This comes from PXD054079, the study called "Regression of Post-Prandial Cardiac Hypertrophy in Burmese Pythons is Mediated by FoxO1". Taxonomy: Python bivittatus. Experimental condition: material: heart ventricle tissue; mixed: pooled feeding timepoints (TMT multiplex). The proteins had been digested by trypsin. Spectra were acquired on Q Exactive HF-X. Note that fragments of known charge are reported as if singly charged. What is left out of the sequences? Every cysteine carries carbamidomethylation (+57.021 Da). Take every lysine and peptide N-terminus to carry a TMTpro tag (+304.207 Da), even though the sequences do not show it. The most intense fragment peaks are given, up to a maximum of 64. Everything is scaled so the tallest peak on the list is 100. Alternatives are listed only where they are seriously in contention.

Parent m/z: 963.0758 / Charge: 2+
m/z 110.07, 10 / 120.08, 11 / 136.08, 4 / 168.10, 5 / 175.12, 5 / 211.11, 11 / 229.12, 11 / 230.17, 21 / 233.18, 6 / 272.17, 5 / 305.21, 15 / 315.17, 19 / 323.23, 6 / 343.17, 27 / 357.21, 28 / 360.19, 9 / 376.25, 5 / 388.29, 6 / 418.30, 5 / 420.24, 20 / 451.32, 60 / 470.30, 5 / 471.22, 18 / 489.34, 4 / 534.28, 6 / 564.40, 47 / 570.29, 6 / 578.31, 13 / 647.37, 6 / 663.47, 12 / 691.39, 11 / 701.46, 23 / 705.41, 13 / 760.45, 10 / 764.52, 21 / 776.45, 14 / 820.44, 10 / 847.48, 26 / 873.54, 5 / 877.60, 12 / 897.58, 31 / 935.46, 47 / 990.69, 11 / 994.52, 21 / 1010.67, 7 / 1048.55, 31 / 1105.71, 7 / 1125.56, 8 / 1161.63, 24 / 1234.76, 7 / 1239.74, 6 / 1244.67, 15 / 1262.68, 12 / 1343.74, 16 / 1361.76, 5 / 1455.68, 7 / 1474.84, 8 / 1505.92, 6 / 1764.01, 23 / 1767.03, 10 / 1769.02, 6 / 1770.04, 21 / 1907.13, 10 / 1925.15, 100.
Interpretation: DGTIEDIITVLK
Probability: 99%
Modified residues: only the fixed ones; Chemical formula: C74[13C]14H151N15[15N]4O27; Theoretical neutral mass: 1924.1378 Da; Explained intensity: 53%; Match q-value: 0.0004; Protein: Formin-like protein 3 (FMNL3, A0A9F2N5M0); Protein positions: 976-987; Species: Python bivittatus
Identified fragments: {"y1 +K": 451.32, "y2 +L": 564.40, "y3 +V": 663.47, "y4 +T": 764.52, "y5 +I": 877.60, "y6 +I": 990.69, "y7 +D": 1105.71, "y8 +E": 1234.76, "y11 +GTI": 1505.92, "b1 +D": 420.24, "b3 +GT": 578.31, "b4 +I": 691.39, "b5 +E": 820.44, "b6 +D": 935.46, "b7 +I": 1048.55, "b8 +I": 1161.63, "b9 +T": 1262.68, "b10 +V": 1361.76, "b11 +L": 1474.84, "b9-H2O": 1244.67, "b10-H2O": 1343.74, "prec": 1925.15, "internal-DI": 229.12, "tag ion": 305.21}